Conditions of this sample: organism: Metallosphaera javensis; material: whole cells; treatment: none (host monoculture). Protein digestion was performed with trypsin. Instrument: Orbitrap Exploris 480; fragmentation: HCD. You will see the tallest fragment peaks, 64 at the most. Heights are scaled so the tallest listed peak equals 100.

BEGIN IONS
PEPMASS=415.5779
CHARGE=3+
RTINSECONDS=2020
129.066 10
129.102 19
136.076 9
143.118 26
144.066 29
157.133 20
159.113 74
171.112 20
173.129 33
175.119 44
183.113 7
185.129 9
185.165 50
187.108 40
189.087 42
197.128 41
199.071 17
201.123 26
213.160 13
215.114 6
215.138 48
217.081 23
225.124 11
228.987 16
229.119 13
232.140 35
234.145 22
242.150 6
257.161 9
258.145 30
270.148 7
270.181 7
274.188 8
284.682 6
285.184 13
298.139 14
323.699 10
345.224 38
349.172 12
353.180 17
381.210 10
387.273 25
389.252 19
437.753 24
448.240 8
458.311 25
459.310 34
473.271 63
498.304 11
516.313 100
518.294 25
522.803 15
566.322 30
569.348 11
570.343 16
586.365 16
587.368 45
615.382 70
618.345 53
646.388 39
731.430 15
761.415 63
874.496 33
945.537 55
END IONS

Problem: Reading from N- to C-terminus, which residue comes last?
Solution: Arginine (R)

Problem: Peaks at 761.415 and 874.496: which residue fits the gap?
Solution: It works out to 113.081, which fits leucine or isoleucine (L/I) (residue mass 113.084).

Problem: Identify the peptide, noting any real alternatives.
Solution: ISVALDKETLR
How sure: 0.99

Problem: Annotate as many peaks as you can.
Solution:
a2	173.129
y1	175.119
b2-H2O	183.113
b2	201.123
SVA internal	258.145
y5(2+)	323.699
y6(2+)	381.210
y3	389.252
y7(2+)	437.753
y8(2+)	473.271
y4	518.294
y9(2+)	522.803
y10(2+)	566.322
y5	646.388
y6	761.415
y7	874.496
y8	945.537

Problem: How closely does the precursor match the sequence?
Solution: Referenced to the computed m/z of 415.5785, the error is -1.4 ppm.

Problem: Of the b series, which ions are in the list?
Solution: b2.

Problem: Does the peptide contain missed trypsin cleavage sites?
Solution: 1, located after K7.

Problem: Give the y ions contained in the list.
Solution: y1, y3, y4, y5, y6, y7, y8, y9 and y10.